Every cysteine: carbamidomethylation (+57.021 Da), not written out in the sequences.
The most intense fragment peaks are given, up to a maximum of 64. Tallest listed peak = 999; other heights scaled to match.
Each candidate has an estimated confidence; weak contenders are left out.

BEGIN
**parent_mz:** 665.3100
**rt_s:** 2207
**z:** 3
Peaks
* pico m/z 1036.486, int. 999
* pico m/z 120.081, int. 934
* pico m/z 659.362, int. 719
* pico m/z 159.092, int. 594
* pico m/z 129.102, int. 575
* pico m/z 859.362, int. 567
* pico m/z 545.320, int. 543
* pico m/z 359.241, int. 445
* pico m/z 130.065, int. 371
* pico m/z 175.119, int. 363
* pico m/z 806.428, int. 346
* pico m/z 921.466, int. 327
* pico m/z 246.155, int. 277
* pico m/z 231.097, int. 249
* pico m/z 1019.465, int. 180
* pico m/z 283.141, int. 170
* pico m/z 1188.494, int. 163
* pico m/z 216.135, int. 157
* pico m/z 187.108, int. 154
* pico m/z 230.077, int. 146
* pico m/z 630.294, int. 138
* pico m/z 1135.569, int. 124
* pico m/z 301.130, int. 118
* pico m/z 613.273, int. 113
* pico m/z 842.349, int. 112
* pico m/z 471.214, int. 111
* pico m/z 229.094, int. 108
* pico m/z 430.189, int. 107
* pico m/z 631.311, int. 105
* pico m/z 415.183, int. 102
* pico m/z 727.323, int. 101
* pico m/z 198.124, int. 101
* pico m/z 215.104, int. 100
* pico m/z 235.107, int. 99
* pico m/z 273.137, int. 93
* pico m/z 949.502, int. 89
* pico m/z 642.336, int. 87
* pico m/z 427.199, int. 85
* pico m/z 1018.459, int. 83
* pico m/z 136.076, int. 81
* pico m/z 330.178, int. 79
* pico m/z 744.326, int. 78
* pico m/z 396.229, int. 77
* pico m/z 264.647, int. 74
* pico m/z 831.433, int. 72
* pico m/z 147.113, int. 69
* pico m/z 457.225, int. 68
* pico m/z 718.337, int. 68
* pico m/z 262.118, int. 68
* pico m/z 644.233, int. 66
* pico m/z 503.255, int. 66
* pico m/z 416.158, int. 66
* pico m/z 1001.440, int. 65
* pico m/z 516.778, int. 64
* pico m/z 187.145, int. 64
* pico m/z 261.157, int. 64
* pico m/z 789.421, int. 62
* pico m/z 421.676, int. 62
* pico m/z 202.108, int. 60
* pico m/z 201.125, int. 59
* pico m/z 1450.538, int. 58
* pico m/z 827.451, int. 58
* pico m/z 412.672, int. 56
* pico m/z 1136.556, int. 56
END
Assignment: SKNNWNDVDDFNWLAR
Confidence in the match: confident
Chemical formula: C88H124N26O28 | Calculated mass: 1992.9078 Da | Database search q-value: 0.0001 | Source protein: Tubulin-specific chaperone C (TBCC, Q15814) | Residues: 311-326 | Taxon: Homo sapiens | Observed mass: 1992.908 Da
Peak assignments: 120.08 F immonium; 159.09 W immonium; 175.12 y1; 187.11 int(DV-CO); 198.12 b2-H2O; 215.10 int(DV); 216.14 b2; 229.09 int(NN); 230.08 int(ND); 246.16 y2; 262.12 int(FN); 264.65 y4-NH3++; 273.14 int(NW-CO); 301.13 int(NW); 330.18 b3; 359.24 y3; 416.16 int(WND); 421.68 b7-NH3++; 427.20 b4-NH3; 430.19 b7++; 471.21 b8-NH3++; 545.32 y4; 613.27 b5-NH3; 630.29 b5; 642.34 y5-NH3; 659.36 y5; 727.32 b6-NH3; 806.43 y6; 842.35 b7-NH3; 859.36 b7; 921.47 y7; 1018.46 y8-H2O; 1019.47 y8-NH3; 1036.49 y8; 1135.57 y9; 1188.49 b10

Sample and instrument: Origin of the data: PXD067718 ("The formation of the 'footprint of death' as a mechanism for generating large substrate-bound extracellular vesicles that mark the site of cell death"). The specimen is from Homo sapiens. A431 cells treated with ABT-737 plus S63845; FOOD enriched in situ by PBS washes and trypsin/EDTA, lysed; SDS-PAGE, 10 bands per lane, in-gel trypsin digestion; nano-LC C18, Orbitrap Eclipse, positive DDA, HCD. Conditions of this sample: strain: A431; treatment: BH3-mimetic cocktail (ABT-737 plus S63845); dose: 2.5 µM ABT-737, 0.5 µM S63845. Digestion protease: trypsin. MS/MS on Orbitrap Eclipse, fragmentation by HCD.